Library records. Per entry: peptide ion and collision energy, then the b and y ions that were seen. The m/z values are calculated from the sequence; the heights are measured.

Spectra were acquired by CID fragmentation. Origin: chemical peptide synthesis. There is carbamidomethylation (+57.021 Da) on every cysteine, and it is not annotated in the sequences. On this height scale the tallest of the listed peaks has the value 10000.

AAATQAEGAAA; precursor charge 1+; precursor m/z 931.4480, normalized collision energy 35
443.225 ... 100 [b5];
489.230 ... 200 [y6];
514.262 ... 600 [b6];
617.289 ... 200 [y7];
643.305 ... 1100 [b7];
700.326 ... 1600 [b8];
718.337 ... 400 [y8];
771.363 ... 8599 [b9];
789.374 ... 600 [y9];
842.400 ... 10000 [b10]

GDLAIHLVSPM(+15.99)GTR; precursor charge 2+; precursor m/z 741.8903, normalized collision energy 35
286.140 ... 800 [b3];
333.188 ... 100 [y3];
357.177 ... 1801 [b4];
470.261 ... 1100 [b5];
480.223 ... 100 [y4];
502.282 ... 100 [b10++];
507.263 ... 4099 [y9++];
563.805 ... 1700 [y10++];
577.276 ... 3201 [y5];
599.324 ... 800 [y11++];
604.311 ... 200 [b12++];
607.320 ... 4199 [b6];
655.866 ... 9902 [y12++];
664.308 ... 8999 [y6];
713.380 ... 500 [y13++];
720.404 ... 7202 [b7];
763.377 ... 10000 [y7];
819.472 ... 6899 [b8];
876.461 ... 6499 [y8];
906.504 ... 2900 [b9];
1003.557 ... 200 [b10];
1013.520 ... 8599 [y9];
1126.604 ... 900 [y10];
1150.593 ... 200 [b11];
1197.641 ... 200 [y11];
1308.662 ... 200 [b13]

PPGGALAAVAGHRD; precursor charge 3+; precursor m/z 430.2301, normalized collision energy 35
134.045 ... 100 [y1];
195.113 ... 100 [b2];
214.106 ... 800 [y3++];
242.617 ... 1200 [y4++];
278.135 ... 3899 [y5++];
290.146 ... 800 [y2];
327.670 ... 2900 [y6++];
363.188 ... 1200 [y7++];
380.193 ... 300 [b5];
398.707 ... 1200 [y8++];
484.226 ... 10000 [y4];
490.767 ... 200 [y10++];
493.277 ... 800 [b6];
500.272 ... 500 [b12++];
519.278 ... 200 [y11++];
547.789 ... 1600 [y12++];
555.263 ... 9600 [y5];
564.314 ... 3101 [b7];
578.323 ... 300 [b13++];
596.315 ... 10000 [y13++];
635.351 ... 9702 [b8];
654.332 ... 1300 [y6];
725.369 ... 500 [y7];
734.420 ... 3999 [b9];
805.457 ... 300 [b10];
862.478 ... 200 [b11]

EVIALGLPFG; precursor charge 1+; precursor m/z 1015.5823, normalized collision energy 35
320.160 ... 300 [y3];
342.202 ... 100 [b3];
413.239 ... 300 [b4];
433.245 ... 200 [y4];
490.266 ... 200 [y5];
526.324 ... 400 [b5];
583.345 ... 4500 [b6];
603.350 ... 400 [y6];
674.387 ... 500 [y7];
696.429 ... 10000 [b7];
787.471 ... 200 [y8];
793.482 ... 200 [b8];
940.550 ... 900 [b9]

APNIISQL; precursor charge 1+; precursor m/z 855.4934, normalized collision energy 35
283.140 ... 400 [b3];
347.193 ... 300 [y3];
396.224 ... 3601 [b4];
460.277 ... 500 [y4];
509.308 ... 8398 [b5];
573.361 ... 600 [y5];
596.340 ... 2900 [b6];
687.404 ... 400 [y6];
724.399 ... 10000 [b7];
784.456 ... 400 [y7]

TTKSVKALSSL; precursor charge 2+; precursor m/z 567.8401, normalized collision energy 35
203.103 ... 857 [b2];
219.134 ... 1428 [y2];
306.166 ... 1143 [y3];
331.198 ... 1143 [b3];
402.745 ... 286 [y8++];
415.261 ... 286 [b8++];
418.230 ... 1428 [b4];
419.250 ... 857 [y4];
458.777 ... 2856 [b9++];
466.792 ... 9141 [y9++];
490.287 ... 4285 [y5];
502.293 ... 2285 [b10++];
517.298 ... 3713 [b5];
618.382 ... 3142 [y6];
645.393 ... 1143 [b6];
716.430 ... 2000 [b7];
717.451 ... 3428 [y7];
804.483 ... 10000 [y8];
829.514 ... 4856 [b8];
916.546 ... 2000 [b9];
932.578 ... 2571 [y9]

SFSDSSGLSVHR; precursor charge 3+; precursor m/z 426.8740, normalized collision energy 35
235.108 ... 1200 [b2];
249.643 ... 100 [y4++];
312.178 ... 100 [y2];
411.246 ... 100 [y3];
479.241 ... 500 [y9++];
498.278 ... 300 [y4];
522.757 ... 10000 [y10++]

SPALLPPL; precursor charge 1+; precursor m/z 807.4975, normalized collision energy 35
229.155 ... 400 [y2];
256.129 ... 200 [b3];
326.207 ... 10000 [y3];
369.213 ... 600 [b4];
439.292 ... 600 [y4];
482.297 ... 3799 [b5];
579.350 ... 700 [b6];
676.403 ... 200 [b7]

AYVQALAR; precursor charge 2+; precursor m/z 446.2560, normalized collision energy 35
175.119 ... 800 [y1];
235.108 ... 6401 [b2];
246.156 ... 3000 [y2];
279.672 ... 100 [y5++];
329.206 ... 6401 [y6++];
334.176 ... 4199 [b3];
359.240 ... 2700 [y3];
410.737 ... 1000 [y7++];
430.277 ... 4600 [y4];
462.235 ... 1000 [b4];
533.272 ... 1700 [b5];
558.336 ... 8501 [y5];
646.356 ... 2100 [b6];
657.404 ... 10000 [y6];
717.393 ... 900 [b7]